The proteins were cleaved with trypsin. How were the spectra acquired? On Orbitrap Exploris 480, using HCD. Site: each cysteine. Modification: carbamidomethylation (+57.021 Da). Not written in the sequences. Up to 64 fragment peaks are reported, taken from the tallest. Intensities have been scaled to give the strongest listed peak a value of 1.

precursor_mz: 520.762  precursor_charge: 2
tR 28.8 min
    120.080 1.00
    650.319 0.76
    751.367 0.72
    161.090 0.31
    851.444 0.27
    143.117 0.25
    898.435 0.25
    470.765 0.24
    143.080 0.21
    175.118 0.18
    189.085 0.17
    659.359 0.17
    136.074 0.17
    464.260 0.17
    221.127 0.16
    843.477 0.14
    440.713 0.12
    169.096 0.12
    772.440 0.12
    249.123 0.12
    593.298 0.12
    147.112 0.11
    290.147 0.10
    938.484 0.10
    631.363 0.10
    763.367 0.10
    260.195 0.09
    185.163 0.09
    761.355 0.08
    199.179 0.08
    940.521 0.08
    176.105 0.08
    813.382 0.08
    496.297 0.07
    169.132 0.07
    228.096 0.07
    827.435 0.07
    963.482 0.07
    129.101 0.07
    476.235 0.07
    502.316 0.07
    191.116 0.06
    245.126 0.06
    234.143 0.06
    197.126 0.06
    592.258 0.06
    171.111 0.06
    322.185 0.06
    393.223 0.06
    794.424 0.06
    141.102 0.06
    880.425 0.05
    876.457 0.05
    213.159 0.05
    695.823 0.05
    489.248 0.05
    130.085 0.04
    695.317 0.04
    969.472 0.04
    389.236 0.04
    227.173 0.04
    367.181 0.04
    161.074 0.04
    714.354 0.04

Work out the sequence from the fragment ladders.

The precursor ion (m/z 520.762, charge 2+) has a neutral mass of 1039.509 Da.

y ions, from the C-terminus, starting at water plus a proton (19.018):
y1 175.118: +156.100 = R
y2 322.185: +147.067 = F
y3 393.223: +71.038 = A
y4 464.260: +71.037 = A
y5 593.298: +129.038 = E
y6 650.319: +57.021 = G
y7 751.367: +101.048 = T
y8 898.435: +147.068 = F
y9 969.472: +71.037 = A
The gap from the last y ion to the whole peptide (MH+) is 71.04, which corresponds to A

The b series is read from the N-terminus and starts from a proton (1.007):
b2 143.080: +142.073 = perhaps A + A
b3 290.147: +147.067 = F

The sequence assigned to this spectrum is AAFTGEAAFR, and its computed mass is 1039.509 Da.

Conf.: near certain
Fragment assignments:
- Imm-F, 120.080
- y_6, 650.319
- y_7, 751.367
- y_8, 898.435
- b_2, 143.080
- y_1, 175.118
- y_4, 464.260
- int(FT-CO), 221.127
- y_8-H2O^2, 440.713
- int(FT), 249.123
- y_5, 593.298
- b_3, 290.147
- y_9-H2O^2, 476.235
- y_2, 322.185
- y_3, 393.223
- y_8-H2O, 880.425
- y_9, 969.472
- y_7-H2O^2, 367.181